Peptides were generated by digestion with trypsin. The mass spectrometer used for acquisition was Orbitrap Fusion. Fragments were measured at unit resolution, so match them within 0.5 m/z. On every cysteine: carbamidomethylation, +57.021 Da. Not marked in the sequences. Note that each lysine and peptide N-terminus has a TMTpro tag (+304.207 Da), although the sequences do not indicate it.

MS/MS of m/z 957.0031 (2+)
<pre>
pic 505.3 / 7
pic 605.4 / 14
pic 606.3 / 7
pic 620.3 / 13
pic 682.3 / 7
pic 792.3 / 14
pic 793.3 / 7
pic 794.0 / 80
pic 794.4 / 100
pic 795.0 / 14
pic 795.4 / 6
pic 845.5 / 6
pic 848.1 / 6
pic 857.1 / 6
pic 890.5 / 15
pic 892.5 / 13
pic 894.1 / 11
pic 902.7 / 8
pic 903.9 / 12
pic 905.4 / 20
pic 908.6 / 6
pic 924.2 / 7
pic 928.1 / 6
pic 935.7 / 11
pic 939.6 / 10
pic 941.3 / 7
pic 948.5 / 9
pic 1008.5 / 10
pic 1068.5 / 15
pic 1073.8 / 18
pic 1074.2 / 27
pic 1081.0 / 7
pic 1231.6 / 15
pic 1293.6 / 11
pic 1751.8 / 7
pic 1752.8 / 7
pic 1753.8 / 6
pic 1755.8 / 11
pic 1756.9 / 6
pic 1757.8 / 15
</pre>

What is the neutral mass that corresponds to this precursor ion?
1911.992 Da. Working: subtract the proton mass 1.00728 from the m/z, then multiply by 2.

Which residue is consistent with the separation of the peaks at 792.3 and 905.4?
Observed difference: 113.1. Matching residue: leucine or isoleucine (L/I). Residue mass: 113.1.

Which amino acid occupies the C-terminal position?
The residue is lysine (K).

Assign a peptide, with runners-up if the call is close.
AEDTALYYCAK (very strong)

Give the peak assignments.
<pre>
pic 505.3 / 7 none
pic 605.4 / 14 none
pic 606.3 / 7 none
pic 620.3 / 13 b3
pic 682.3 / 7 y3
pic 792.3 / 14 b5
pic 793.3 / 7 b5 isotope
pic 794.0 / 80 none
pic 794.4 / 100 none
pic 795.0 / 14 none
pic 795.4 / 6 none
pic 845.5 / 6 y4
pic 848.1 / 6 none
pic 857.1 / 6 none
pic 890.5 / 15 none
pic 892.5 / 13 none
pic 894.1 / 11 none
pic 902.7 / 8 none
pic 903.9 / 12 none
pic 905.4 / 20 b6
pic 908.6 / 6 none
pic 924.2 / 7 none
pic 928.1 / 6 none
pic 935.7 / 11 none
pic 939.6 / 10 none
pic 941.3 / 7 none
pic 948.5 / 9 none
pic 1008.5 / 10 y5
pic 1068.5 / 15 b7
pic 1073.8 / 18 none
pic 1074.2 / 27 none
pic 1081.0 / 7 none
pic 1231.6 / 15 b8
pic 1293.6 / 11 y8
pic 1751.8 / 7 none
pic 1752.8 / 7 none
pic 1753.8 / 6 none
pic 1755.8 / 11 none
pic 1756.9 / 6 none
pic 1757.8 / 15 none
</pre>

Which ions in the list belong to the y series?
y3, y4, y5 and y8.

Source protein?
IGHV3-201*01 (IGHV3-201, A0AA48P880), residues 107 to 117; the same sequence is also encoded elsewhere (other genes: 1).

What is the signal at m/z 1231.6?
The signal at m/z 1231.6 corresponds to b8, namely the first 8 residues (AEDTALYY), charge 1+.